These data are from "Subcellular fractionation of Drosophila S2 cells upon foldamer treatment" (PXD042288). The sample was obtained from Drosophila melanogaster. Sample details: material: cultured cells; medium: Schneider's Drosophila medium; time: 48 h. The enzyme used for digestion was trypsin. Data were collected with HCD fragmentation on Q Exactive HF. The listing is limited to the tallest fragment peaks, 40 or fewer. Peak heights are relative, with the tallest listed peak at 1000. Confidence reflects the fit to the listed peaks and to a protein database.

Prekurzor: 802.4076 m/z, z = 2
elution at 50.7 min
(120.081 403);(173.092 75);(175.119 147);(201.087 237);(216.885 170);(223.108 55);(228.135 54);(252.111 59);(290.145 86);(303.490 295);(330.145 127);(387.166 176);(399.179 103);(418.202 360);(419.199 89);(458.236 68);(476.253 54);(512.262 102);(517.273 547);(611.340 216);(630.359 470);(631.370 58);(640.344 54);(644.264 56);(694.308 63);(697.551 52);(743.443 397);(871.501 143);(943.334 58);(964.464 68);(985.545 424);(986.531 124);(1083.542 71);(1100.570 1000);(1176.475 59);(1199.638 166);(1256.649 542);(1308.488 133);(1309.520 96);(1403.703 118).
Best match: EAFGVDNQLLVQDR (prob. 0.99)
Mass error: +0.3 ppm; Backbone bonds with an ion: 12 of 13; Protein match: Glucosidase II subunit alpha (GCS2alpha, Q7KMM4); Location: 715-728; Species: Drosophila melanogaster; Measured neutral mass: 1602.801 Da; Order taken from the database: E1-A2
Ions assigned:
- 120.081: F immonium
- 173.092: a2
- 175.119: y1
- 201.087: b2
- 228.135: internal-VQ
- 290.145: y2
- 330.145: b3-H2O
- 387.166: b4-H2O
- 418.202: y3
- 517.273: y4
- 630.359: y5
- 743.443: y6
- 871.501: y7
- 985.545: y8
- 1083.542: y9-NH3
- 1100.570: y9
- 1199.638: y10
- 1256.649: y11